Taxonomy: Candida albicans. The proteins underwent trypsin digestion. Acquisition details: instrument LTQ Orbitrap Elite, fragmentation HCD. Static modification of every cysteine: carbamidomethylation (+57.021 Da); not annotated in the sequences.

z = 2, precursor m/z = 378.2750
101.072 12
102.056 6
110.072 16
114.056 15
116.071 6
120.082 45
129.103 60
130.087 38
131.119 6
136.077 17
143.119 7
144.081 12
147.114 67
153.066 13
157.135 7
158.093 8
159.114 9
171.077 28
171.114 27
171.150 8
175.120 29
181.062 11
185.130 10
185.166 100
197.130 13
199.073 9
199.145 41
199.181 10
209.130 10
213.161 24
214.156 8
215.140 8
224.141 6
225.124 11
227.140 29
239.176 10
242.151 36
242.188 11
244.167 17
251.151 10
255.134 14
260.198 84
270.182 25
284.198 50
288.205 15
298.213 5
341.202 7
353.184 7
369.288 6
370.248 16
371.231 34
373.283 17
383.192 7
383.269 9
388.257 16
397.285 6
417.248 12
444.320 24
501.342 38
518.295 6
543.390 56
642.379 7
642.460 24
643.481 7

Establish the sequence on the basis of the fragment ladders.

Given a precursor m/z of 378.2750 and a charge of 2+, the neutral mass equals 754.535 Da.

Start at 19.018 (water plus a proton) and follow the y series from the C-terminus:
y1 147.114: +128.096 = K
y2 260.198: +113.084 = L/I
y3 373.283: +113.085 = L/I
y4 444.320: +71.037 = A
y5 543.390: +99.070 = V
y6 642.460: +99.070 = V
MH+ minus the last y ion: 113.08 = L/I

b-ion series, N-terminus onward, starting at 1.007 (a proton):
b2 213.161: +212.154 = tentatively L/I + V, order unknown
b4 383.269: +170.108 = tentatively A + V, or G + L/I, order unknown
Mass difference, last b ion to MH+ minus H2O: 354.26 = unidentified residues

The peptide assignment is IVVALLK, for which the calculated mass is 754.532 Da. Caveat: nothing in these steps tells L from I.

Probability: 0.99
Annotated peaks: 185.17 a_2+; 260.20 y_2+; 147.11 y_1+; 129.10 y_1-H2O+; 543.39 y_5+; 284.20 int. VAL; 130.09 y_1-NH3+; 270.18 int. VVA; 213.16 b_2+; 642.46 y_6+; 444.32 y_4+; 373.28 y_3+; 242.19 y_2-H2O+; 383.27 b_4+; 397.29 int. VALL; 298.21 int. ALL